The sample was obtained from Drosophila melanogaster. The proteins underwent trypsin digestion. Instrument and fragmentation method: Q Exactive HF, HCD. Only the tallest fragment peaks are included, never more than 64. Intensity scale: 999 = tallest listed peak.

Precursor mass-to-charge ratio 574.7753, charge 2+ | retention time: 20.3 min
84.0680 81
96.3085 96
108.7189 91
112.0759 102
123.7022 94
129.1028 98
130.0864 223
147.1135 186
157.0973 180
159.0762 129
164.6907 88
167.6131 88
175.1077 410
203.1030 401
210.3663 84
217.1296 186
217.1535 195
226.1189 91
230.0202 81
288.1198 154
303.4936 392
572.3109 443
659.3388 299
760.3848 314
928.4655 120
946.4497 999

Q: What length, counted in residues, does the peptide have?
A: 11 residues long.

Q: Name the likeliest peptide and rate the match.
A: TTGETSPQAEK (99%)

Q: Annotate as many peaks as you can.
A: y1-H2O = 129.1028, y1-NH3 = 130.0864, y1 = 147.1135, internal TG = 159.0762, a2 = 175.1077, b2 = 203.1030, internal PQ = 226.1189, internal TGE = 288.1198, y5 = 572.3109, y6 = 659.3388, y7 = 760.3848, y9 = 946.4497